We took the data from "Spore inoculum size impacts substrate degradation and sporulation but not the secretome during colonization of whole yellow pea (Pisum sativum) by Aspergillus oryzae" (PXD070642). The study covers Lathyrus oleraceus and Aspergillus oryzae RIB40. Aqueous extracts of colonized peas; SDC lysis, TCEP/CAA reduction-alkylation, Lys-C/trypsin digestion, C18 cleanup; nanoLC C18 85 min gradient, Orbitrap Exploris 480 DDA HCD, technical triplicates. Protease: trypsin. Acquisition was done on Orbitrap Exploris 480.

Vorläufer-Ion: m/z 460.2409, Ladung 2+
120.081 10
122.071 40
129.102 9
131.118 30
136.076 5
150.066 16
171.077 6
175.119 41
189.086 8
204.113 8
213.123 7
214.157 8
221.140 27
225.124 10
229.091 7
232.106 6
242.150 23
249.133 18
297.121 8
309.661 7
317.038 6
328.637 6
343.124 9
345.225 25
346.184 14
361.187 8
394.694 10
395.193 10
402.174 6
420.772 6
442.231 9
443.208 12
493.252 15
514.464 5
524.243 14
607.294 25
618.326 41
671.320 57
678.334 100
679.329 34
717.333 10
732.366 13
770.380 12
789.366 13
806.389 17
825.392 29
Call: IQANFGGGR [high]
Elemental formula: C39H62N14O12 | Precursor mass error: +0.1 ppm | Bond coverage: 6 of 8 | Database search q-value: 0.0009 | Protein: Glucoamylase (glaA, P36914) | Position in protein: 259-267 | Organism: Aspergillus oryzae | Termini: one end was not made by the enzyme | Stretches of unproven order: none
Assigned peaks: 120.081 imm. F, 175.119 y(1), 214.157 a(2), 225.124 b(2)-NH3, 242.150 b(2), 346.184 y(4), 493.252 y(5), 607.294 y(6), 671.320 b(7)-NH3, 678.334 y(7), 789.366 y(8)-NH3, 806.389 y(8)